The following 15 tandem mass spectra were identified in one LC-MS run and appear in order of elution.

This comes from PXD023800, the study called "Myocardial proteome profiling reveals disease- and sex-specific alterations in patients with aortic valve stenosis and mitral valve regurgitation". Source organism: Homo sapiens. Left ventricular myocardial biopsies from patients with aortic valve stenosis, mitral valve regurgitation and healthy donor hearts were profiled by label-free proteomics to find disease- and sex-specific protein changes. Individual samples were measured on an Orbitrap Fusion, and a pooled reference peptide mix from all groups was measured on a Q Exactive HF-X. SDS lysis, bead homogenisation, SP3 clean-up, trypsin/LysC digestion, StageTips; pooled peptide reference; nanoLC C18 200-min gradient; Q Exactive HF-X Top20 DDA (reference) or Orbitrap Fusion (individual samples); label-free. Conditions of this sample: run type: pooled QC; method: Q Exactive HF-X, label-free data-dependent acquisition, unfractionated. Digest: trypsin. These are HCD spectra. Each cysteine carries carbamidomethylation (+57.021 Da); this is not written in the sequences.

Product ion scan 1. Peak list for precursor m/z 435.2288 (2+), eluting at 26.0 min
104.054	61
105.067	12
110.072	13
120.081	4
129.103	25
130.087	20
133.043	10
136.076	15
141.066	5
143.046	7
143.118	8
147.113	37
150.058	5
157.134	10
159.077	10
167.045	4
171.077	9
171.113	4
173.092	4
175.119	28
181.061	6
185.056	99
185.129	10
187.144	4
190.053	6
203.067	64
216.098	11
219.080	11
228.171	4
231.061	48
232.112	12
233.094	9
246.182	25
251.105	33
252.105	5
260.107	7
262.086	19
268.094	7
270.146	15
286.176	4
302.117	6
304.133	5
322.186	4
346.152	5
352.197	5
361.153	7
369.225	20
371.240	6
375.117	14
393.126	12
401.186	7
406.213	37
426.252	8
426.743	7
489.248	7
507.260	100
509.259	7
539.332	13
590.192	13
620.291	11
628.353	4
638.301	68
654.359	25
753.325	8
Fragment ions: 175.119 y1, 369.225 y3, 539.332 y5, 654.359 y6, 216.098 b2, 352.197 y3-NH3
Leading candidate: SQDGLPPR
Estimated probability: 90%
Other candidates: n/a
Bond coverage: 4 of 7; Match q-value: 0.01; Source protein: Acyl-coenzyme A thioesterase 9, mitochondrial (ACOT9, Q9Y305)
Another precursor seems to contribute: DDMTCVK (2+), giving 147.113 y1, 231.061 b2, 246.182 y2, 406.213 y3, 507.260 y4, 638.301 y5, 753.325 y6

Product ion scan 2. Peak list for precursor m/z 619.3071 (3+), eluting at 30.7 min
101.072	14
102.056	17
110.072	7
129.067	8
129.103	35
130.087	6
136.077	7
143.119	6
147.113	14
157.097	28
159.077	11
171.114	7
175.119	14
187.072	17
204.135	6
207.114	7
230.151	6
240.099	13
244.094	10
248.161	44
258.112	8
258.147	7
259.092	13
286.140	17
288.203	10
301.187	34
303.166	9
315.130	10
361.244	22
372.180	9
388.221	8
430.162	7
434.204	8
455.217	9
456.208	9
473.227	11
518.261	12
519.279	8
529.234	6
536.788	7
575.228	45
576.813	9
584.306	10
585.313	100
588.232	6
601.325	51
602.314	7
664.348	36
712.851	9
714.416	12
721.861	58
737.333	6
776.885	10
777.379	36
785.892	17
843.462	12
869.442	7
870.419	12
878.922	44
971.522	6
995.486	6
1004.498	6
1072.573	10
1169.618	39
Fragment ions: 147.113 y1, 204.135 y2, 301.187 y3, 388.221 y4, 714.416 y7, 843.462 y8, 971.522 y9, 1072.573 y10, 536.788 y10++, 1169.618 y11, 585.313 y11++, 664.348 y13++, 721.861 y14++, 785.892 y15++, 878.922 y17++, 157.097 b2, 286.140 b3, 130.087 y1-NH3, 712.851 y14-H2O++, 776.885 y15-H2O++, 777.379 y15-NH3++, 870.419 y17-NH3++, 129.103 a2, 258.147 a3, 159.077 internal SA, 187.072 internal GE, 240.099 internal EQ-H2O, 244.094 internal QD, 258.112 internal EQ, 315.130 internal GEQ, 456.208 internal PTQE, 584.306 internal PTQEK, 101.072 imm(Q), 102.056 imm(E)
Leading candidate: VGEQDSAPTQEKPTSPGK
Estimated probability: 99%
Other candidates: n/a
Bond coverage: 14 of 17; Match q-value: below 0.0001; Source protein: Sorbin and SH3 domain-containing protein 1 (SORBS1, Q9BX66)

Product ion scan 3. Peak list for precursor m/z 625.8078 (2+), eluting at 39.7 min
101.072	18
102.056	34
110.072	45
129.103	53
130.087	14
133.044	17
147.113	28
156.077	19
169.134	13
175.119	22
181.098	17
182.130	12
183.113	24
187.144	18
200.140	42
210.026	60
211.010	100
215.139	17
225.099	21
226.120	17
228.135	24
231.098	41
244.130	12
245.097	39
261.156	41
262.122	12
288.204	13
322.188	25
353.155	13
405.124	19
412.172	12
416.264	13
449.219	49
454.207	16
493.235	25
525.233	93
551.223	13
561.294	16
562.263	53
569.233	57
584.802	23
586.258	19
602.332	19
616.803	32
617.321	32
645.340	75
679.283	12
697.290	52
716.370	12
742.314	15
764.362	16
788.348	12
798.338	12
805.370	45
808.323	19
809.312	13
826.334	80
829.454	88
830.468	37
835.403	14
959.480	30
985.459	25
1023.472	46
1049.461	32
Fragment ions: 175.119 y1, 288.204 y2, 617.321 y5, 764.362 y6, 835.403 y7, 1023.472 y9, 228.135 b2, 959.480 y9-CH4SO, 101.072 a1, 200.140 a2, 616.803 precursor-H2O++, 102.056 imm(E)
Leading candidate: QVSTAM[Oxidation]AEEIR
Estimated probability: 90%
Other candidates: n/a
Bond coverage: 6 of 10; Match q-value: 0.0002; Source protein: Mitofusin-2 (MFN2, O95140)
Another precursor seems to contribute: HSQTDQEPM[Oxidation]CPVGMNK (3+), giving 147.113 y1, 225.099 b2, 261.156 y2, 353.155 b3, 449.219 y4, 454.207 b4, 569.233 b5, 645.340 y6, 697.290 b6, 805.370 y7, 826.334 b7, 1049.461 y9

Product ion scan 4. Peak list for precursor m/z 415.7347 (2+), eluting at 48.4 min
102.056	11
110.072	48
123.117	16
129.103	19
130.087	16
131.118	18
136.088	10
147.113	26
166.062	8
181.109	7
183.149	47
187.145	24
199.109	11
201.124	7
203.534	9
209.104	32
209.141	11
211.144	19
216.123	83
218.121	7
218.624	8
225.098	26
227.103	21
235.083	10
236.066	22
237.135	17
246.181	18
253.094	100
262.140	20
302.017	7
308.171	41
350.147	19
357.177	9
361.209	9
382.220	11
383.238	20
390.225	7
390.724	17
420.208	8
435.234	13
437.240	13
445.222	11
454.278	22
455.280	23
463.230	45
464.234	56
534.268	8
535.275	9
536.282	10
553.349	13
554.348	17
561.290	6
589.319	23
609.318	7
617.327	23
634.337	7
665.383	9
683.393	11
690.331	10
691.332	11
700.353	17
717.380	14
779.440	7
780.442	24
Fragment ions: 147.113 y1, 262.140 y2, 361.209 y3, 589.319 y5, 717.380 y6, 357.177 b3, 129.103 y1-H2O, 130.087 y1-NH3, 700.353 y6-NH3
Leading candidate: LQDLVDK
Estimated probability: 90%
Other candidates: n/a
Bond coverage: 6 of 6; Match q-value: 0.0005
Another precursor seems to contribute: DHPLPEVAHVK (3+), giving 246.181 y2, 253.094 b2, 350.147 b3, 383.238 y3, 454.278 y4, 463.230 b4, 553.349 y5, 779.440 y7

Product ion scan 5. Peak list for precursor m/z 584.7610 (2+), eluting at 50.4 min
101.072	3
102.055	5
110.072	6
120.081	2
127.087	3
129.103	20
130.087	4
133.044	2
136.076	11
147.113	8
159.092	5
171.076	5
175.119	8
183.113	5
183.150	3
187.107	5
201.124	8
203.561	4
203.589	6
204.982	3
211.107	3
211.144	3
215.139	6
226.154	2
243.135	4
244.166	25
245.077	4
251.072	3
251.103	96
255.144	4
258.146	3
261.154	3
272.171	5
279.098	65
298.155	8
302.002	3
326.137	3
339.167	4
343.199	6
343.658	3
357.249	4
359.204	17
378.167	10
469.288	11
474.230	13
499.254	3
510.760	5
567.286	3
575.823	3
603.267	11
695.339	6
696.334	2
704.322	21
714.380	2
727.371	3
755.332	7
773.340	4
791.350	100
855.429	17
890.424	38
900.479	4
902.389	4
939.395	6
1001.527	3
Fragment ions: 175.119 y1, 272.171 y2, 359.204 y3, 474.230 y4, 603.267 y5, 704.322 y6, 791.350 y7, 890.424 y8, 279.098 b2, 378.167 b3, 255.144 y2-NH3, 343.658 y6-H2O++, 773.340 y7-H2O, 251.103 a2, 187.107 internal VS, 245.077 internal ED, 102.055 imm(E), 136.076 imm(Y)
Leading candidate: DYVSTEDSPR
Estimated probability: 99%
Other candidates: n/a
Bond coverage: 8 of 9; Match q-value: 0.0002; Source protein: Myomesin-1 (MYOM1, P52179)

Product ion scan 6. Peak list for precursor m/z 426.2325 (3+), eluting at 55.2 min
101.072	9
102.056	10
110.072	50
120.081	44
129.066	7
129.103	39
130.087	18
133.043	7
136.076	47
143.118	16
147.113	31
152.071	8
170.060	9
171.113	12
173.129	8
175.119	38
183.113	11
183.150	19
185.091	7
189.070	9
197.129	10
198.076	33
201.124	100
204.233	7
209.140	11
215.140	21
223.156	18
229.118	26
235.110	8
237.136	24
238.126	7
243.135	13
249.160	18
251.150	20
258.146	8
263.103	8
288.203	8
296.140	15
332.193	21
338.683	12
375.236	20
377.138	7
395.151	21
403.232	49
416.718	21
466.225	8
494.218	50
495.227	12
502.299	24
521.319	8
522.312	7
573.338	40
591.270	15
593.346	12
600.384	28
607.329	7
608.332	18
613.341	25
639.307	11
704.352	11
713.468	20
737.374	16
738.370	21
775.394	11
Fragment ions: 147.113 y1, 332.193 y3, 403.232 y4, 502.299 y5, 573.338 y6, 395.151 b3, 198.076 b3++, 494.218 b4, 591.270 b5, 296.140 b5++, 704.352 b6, 775.394 b7, 129.103 y1-H2O, 130.087 y1-NH3, 258.146 y2-NH3, 377.138 b3-H2O, 133.043 a1, 466.225 a4, 101.072 imm(Q), 110.072 imm(H)
Leading candidate: CPHVPIAVAGQK
Estimated probability: 99%
Other candidates: n/a
Bond coverage: 8 of 11; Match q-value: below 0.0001; Source protein: Obscurin (OBSCN, Q5VST9)

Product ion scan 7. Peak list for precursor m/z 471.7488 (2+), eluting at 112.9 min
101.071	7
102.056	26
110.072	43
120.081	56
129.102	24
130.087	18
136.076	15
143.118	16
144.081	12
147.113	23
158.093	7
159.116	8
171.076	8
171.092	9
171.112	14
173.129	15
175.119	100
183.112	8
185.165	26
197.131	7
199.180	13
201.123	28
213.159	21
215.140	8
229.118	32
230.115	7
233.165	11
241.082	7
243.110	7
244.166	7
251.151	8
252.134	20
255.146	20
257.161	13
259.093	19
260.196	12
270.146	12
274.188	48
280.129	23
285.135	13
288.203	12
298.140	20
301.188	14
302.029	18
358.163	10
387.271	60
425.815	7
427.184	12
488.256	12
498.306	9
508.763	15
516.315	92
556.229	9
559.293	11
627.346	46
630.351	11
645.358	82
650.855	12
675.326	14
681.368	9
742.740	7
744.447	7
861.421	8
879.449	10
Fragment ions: 175.119 y1, 274.188 y2, 387.271 y3, 516.315 y4, 645.358 y5, 298.140 b3, 427.184 b4, 556.229 b5, 158.093 y1-NH3, 257.161 y2-NH3, 498.306 y4-H2O, 627.346 y5-H2O, 280.129 b3-H2O, 171.076 a2, 270.146 a3, 185.165 internal IV-CO, 201.123 internal VE-CO, 213.159 internal IV, 229.118 internal VE, 241.082 internal EE-H2O, 259.093 internal EE, 358.163 internal VEE, 101.071 imm(Q), 102.056 imm(E)
Leading candidate: [Gln->pyro-Glu]-QSVEEIVR
Estimated probability: 99%
Other candidates: n/a
Bond coverage: 5 of 7; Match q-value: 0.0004; Source protein: Phosphoglucomutase-like protein 5 (PGM5, Q15124)

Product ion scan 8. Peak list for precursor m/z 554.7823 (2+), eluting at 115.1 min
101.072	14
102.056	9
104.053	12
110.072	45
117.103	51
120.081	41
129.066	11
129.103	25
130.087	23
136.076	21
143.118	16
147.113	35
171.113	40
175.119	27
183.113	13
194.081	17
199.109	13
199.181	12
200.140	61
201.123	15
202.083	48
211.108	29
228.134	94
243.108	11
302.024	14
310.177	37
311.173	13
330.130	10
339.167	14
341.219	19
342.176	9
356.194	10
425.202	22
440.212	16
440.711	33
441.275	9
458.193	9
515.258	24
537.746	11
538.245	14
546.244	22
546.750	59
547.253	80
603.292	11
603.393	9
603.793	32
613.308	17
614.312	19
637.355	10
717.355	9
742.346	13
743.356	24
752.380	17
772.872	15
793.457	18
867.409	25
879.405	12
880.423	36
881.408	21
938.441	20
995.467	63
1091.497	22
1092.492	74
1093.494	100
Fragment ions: 147.113 y1, 310.177 y2, 425.202 y3, 637.355 y5, 752.380 y6, 867.409 y7, 938.441 y8, 995.467 y9, 171.113 b2, 129.103 y1-H2O, 130.087 y1-NH3, 339.167 b4-H2O, 143.118 a2, 330.130 internal DDV, 136.076 imm(Y)
Leading candidate: LGADDVIDYK
Estimated probability: 99%
Other candidates: n/a
Bond coverage: 8 of 9; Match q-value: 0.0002; Source protein: NAD(P)H oxidoreductase RTN4IP1, mitochondrial (RTN4IP1, Q8WWV3)
Another precursor seems to contribute: VQNLLPDHEYQFR (3+), giving 175.119 y1, 228.134 b2, 342.176 b3, 613.308 y4, 742.346 y5, 879.405 y6

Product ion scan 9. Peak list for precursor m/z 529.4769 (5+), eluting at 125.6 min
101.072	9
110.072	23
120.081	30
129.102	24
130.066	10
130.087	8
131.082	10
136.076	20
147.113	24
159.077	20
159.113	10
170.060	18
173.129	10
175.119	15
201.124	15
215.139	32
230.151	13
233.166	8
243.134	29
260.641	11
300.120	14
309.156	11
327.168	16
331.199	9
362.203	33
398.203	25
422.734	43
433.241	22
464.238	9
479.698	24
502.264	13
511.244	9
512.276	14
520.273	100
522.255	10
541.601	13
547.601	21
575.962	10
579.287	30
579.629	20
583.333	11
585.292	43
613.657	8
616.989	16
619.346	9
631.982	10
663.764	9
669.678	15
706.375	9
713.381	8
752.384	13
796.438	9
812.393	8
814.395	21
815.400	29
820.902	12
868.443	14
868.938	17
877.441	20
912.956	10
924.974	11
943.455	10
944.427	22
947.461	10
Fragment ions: 147.113 y1, 362.203 y3, 433.241 y4, 520.273 y5, 260.641 y5++, 619.346 y6, 706.375 y7, 713.381 b6, 752.384 b13++, 877.441 b15++, 585.292 b15+++, 129.102 y1-H2O, 130.087 y1-NH3, 502.264 y5-H2O, 512.276 b9-H2O++, 868.443 b15-H2O++, 868.938 b15-NH3++, 924.974 b16-H2O++, 101.072 imm(Q), 110.072 imm(H), 136.076 imm(Y)
Leading candidate: IPEVHHISQDPLHYSIASVSASQK
Estimated probability: 90%
Other candidates: n/a
Bond coverage: 9 of 23; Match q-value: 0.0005; Source protein: D-glutamate cyclase, mitochondrial (DGLUCY, Q7Z3D6)

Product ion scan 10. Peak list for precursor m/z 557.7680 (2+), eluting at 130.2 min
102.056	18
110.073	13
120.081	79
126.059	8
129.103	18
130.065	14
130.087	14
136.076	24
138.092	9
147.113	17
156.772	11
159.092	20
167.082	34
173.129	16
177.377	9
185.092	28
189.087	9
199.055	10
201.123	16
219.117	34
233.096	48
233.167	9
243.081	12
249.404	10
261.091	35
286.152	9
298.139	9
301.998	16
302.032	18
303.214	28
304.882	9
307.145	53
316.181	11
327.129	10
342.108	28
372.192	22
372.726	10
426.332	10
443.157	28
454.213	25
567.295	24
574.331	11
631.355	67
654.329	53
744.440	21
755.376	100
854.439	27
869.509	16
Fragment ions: 147.113 y1, 307.145 y2, 454.213 y3, 567.295 y4, 654.329 y5, 755.376 y6, 854.439 y7, 261.091 b2, 129.103 y1-H2O, 130.087 y1-NH3, 243.081 b2-H2O, 102.056 a1, 233.096 a2, 173.129 internal VT-CO, 189.087 internal TS, 201.123 internal VT, 120.081 imm(F)
Leading candidate: EMVTSLFCK
Estimated probability: 99%
Other candidates: n/a
Bond coverage: 7 of 8; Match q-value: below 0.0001; Source protein: Ryanodine receptor 2 (RYR2, Q92736)

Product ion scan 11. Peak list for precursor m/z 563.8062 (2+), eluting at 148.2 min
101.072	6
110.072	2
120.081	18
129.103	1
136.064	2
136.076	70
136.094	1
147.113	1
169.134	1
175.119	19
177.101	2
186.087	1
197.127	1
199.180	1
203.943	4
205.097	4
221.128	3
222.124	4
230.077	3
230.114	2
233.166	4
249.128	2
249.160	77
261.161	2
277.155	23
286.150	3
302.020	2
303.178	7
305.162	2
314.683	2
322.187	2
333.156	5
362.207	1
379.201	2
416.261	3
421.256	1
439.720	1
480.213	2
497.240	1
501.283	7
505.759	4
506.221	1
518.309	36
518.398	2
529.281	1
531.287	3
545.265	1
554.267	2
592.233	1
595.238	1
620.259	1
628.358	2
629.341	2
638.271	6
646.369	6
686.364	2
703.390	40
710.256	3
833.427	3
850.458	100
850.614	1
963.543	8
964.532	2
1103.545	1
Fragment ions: 175.119 y1, 322.187 y2, 421.256 y3, 518.309 y4, 646.369 y5, 703.390 y6, 850.458 y7, 963.543 y8, 277.155 b2, 305.162 y2-NH3, 501.283 y4-NH3, 629.341 y5-NH3, 686.364 y6-NH3, 833.427 y7-NH3, 249.160 a2, 169.134 internal PV-CO, 177.101 internal FG-CO, 186.087 internal GQ, 197.127 internal PV, 205.097 internal FG, 233.166 internal LF-CO, 261.161 internal LF, 333.156 internal FGQ, 101.072 imm(Q), 120.081 imm(F), 136.076 imm(Y)
Leading candidate: YLFGQPVFR
Estimated probability: 99%
Other candidates: n/a
Bond coverage: 8 of 8; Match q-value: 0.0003; Source protein: Sodium/calcium exchanger 1 (SLC8A1, P32418)

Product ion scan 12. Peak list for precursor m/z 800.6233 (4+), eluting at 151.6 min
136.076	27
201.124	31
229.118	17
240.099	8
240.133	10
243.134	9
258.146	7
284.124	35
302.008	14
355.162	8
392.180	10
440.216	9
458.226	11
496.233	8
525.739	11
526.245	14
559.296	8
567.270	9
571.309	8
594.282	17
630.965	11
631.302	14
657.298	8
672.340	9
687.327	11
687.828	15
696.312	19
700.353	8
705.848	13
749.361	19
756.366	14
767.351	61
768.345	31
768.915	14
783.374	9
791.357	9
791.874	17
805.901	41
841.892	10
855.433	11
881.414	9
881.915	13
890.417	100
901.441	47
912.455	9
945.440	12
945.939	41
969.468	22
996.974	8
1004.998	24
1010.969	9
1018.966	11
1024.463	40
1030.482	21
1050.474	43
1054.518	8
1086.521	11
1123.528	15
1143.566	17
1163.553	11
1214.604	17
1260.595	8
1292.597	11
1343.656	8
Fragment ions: 559.296 y5, 1024.463 y9, 1123.528 y10, 1260.595 y11, 791.357 y14++, 841.892 y15++, 890.417 y16++, 1018.966 y18++, 496.233 b4, 567.270 b5, 696.312 b6, 767.351 b7, 1050.474 b10, 525.739 b10++, 1163.553 b11, 1292.597 b12, 881.414 y16-H2O++, 881.915 y16-NH3++, 945.440 y17-H2O++, 945.939 y17-NH3++, 201.124 internal DL-CO, 229.118 internal DL, 240.133 internal APA, 243.134 internal LE, 258.146 internal VGT, 284.124 internal PAD, 355.162 internal EQP, 657.298 internal PTSSFH
Leading candidate: NLHMAEAPADLEQPTSSFHVGTCFANAQR
Estimated probability: 99%
Other candidates: n/a
Bond coverage: 14 of 28; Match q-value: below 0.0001; Source protein: Laminin subunit alpha-2 (LAMA2, P24043)

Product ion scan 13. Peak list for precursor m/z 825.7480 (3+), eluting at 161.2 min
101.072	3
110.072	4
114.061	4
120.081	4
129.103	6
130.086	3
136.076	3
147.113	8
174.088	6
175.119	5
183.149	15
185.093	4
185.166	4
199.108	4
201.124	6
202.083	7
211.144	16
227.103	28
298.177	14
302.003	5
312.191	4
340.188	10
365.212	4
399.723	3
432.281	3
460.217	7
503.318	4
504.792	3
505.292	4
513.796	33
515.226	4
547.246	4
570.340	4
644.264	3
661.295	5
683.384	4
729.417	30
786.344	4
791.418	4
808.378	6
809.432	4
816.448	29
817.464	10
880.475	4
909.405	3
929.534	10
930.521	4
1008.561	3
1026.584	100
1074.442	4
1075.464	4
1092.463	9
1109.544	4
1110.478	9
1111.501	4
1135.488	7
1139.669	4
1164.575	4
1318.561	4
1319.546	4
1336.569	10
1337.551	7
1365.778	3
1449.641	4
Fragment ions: 147.113 y1, 432.281 y4, 503.318 y5, 729.417 y7, 365.212 y7++, 816.448 y8, 929.534 y9, 1026.584 y10, 513.796 y10++, 1139.669 y11, 570.340 y11++, 1365.778 y13, 683.384 y13++, 202.083 b2, 661.295 b6, 1110.478 b11, 1336.569 b13, 1449.641 b14, 129.103 y1-H2O, 130.086 y1-NH3, 201.124 y2-NH3, 399.723 y8-H2O++, 504.792 y10-H2O++, 515.226 b5-H2O, 644.264 b6-NH3, 1092.463 b11-H2O, 1318.561 b13-H2O, 1319.546 b13-NH3, 174.088 a2, 183.149 internal IP-CO, 185.093 internal SP, 199.108 internal PE-CO, 211.144 internal IP, 227.103 internal PE, 298.177 internal PLS, 340.188 internal PEI, 460.217 internal PSFQ, 101.072 imm(Q), 120.081 imm(F), 505.292 y10-H2O++ isotope
Leading candidate: NSPSFQSTSSSPEIPLSPEATLAK
Estimated probability: 90%
Other candidates: n/a
Bond coverage: 11 of 23; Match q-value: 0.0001; Source protein: Nascent polypeptide-associated complex subunit alpha, muscle-specific form (NACA, E9PAV3)

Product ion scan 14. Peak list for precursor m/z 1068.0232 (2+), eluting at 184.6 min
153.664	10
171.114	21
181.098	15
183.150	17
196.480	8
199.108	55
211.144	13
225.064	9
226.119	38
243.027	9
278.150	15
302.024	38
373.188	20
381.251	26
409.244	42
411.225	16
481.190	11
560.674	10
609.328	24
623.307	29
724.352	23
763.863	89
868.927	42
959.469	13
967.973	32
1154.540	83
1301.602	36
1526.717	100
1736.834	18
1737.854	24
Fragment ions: 411.225 y3, 623.307 y5, 724.352 y6, 1154.540 y10, 1301.602 y11, 1526.717 y13, 763.863 y13++, 1736.834 y15, 868.927 y15++, 967.973 y17++, 609.328 b6, 959.469 y17-NH3++, 171.114 internal PT-CO, 181.098 internal PT-H2O, 183.150 internal PL-CO, 199.108 internal PT, 211.144 internal PL, 226.119 internal PQ, 373.188 internal PQF, 409.244 internal PTPL
Leading candidate: AEPTPLPQFPFADTPDTYK
Estimated probability: 90%
Other candidates: n/a
Bond coverage: 8 of 18; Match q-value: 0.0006; Source protein: Titin (TTN, Q8WZ42)

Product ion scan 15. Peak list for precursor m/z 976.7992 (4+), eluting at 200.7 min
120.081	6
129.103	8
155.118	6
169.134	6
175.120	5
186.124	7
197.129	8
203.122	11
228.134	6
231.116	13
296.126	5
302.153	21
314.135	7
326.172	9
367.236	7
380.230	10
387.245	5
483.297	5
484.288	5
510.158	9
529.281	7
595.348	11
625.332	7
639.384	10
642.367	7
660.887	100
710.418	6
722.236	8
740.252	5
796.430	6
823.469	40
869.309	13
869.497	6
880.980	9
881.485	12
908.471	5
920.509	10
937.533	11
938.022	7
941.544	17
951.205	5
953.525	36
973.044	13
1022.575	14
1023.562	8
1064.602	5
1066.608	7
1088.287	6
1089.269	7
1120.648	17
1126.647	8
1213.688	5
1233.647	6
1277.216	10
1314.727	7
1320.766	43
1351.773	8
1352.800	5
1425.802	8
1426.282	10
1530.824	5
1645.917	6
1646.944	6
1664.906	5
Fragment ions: 175.120 y1, 941.544 y8, 1126.647 y10, 1320.766 y12, 660.887 y12++, 1645.917 y15, 823.469 y15++, 880.980 y16++, 937.533 y17++, 973.044 y18++, 1022.575 y19++, 1120.648 y21++, 1277.216 y24++, 1425.802 y27++, 1064.602 y31+++, 1088.287 y32+++, 231.116 b2, 302.153 b3, 529.281 b5, 642.367 b6, 869.497 b9, 1351.773 b14, 1664.906 b17, 881.485 b18++, 1530.824 b31++, 186.124 y3-H2O++, 625.332 b6-NH3, 203.122 a2, 169.134 internal PV-CO, 197.129 internal PV, 228.134 internal IN, 296.126 internal PSE-H2O, 314.135 internal PSE, 326.172 internal EPV, 367.236 internal PVVA, 380.230 internal PPGK, 595.348 internal PVVALD
Leading candidate: VMAINLAGVGKPSLPSEPVVALDPIDPPGKPEVINITR
Estimated probability: 99%
Other candidates: n/a
Bond coverage: 20 of 37; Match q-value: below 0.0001; Source protein: Titin (TTN, Q8WZ42)